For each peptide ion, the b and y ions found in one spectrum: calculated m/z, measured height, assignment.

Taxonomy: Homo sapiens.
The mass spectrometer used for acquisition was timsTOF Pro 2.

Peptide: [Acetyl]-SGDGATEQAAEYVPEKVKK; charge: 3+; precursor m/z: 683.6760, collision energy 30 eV
302.10: 401 (b3)
359.12: 348 (b4)
374.28: 307 (y3)
430.16: 261 (b5)
495.80: 444 (y8++)
502.37: 214 (y4)
531.20: 284 (b6)
560.32: 364 (y9++)
595.84: 398 (y10++)
631.36: 117 (y11++)
695.39: 364 (y12++)
728.47: 468 (y6)
759.91: 461 (y13++)
788.31: 104 (b8)
810.44: 999 (y14++)
827.53: 170 (y7)
845.95: 384 (y15++)
874.46: 504 (y16++)
930.38: 234 (b10)
931.98: 264 (y17++)
951.96: 374 (b18++)
960.49: 541 (y18++)
990.60: 274 (y8)
1059.42: 261 (b11)
1119.64: 204 (y9)
1190.68: 117 (y10)
1222.49: 304 (b12)
1321.55: 114 (b13)

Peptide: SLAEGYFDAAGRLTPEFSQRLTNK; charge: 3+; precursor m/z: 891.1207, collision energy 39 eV
261.16: 691 (y2)
272.16: 646 (b3)
401.20: 668 (b4)
458.22: 428 (b5)
497.28: 654 (y8++)
610.33: 661 (y10++)
621.29: 496 (b6)
631.39: 721 (y5)
726.86: 939 (b14++)
768.36: 503 (b7)
823.95: 796 (y14++)
859.47: 323 (y15++)
883.38: 496 (b8)
894.99: 999 (y16++)
952.50: 714 (y17++)
993.55: 188 (y8)
1026.04: 646 (y18++)
1107.57: 939 (y19++)
1136.08: 503 (y20++)
1200.60: 571 (y21++)
1206.10: 293 (b22++)
1219.64: 293 (y10)
1236.12: 661 (y22++)
1263.12: 789 (b23++)
1452.71: 571 (b14)

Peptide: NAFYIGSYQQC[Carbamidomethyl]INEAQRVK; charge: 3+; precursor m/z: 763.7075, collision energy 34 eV
333.16: 352 (b3)
479.28: 349 (y8++)
496.22: 364 (b4)
530.34: 243 (y4)
601.38: 246 (y5)
609.30: 255 (b5)
687.35: 192 (y11++)
753.36: 54 (b7)
840.91: 999 (y14++)
844.46: 326 (y7)
897.45: 378 (y15++)
957.55: 226 (y8)
978.98: 633 (y16++)
1052.52: 212 (y17++)
1117.58: 152 (y9)
1245.64: 54 (y10)
1373.70: 246 (y11)

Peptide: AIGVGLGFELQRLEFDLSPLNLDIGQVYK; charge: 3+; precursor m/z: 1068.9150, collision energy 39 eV
398.24: 473 (b5)
511.32: 173 (b6)
594.32: 294 (y5)
630.35: 999 (y11++)
707.41: 624 (y6)
742.42: 774 (b14++)
822.44: 347 (y7)
930.01: 439 (b17++)
973.52: 543 (b18++)
982.52: 456 (y17++)
1049.56: 185 (y9)
1060.57: 572 (y18++)
1078.59: 462 (b20++)
1192.15: 393 (b22++)
1259.70: 375 (y11)
1346.73: 277 (y12)
1354.78: 329 (b13)
1483.83: 306 (b14)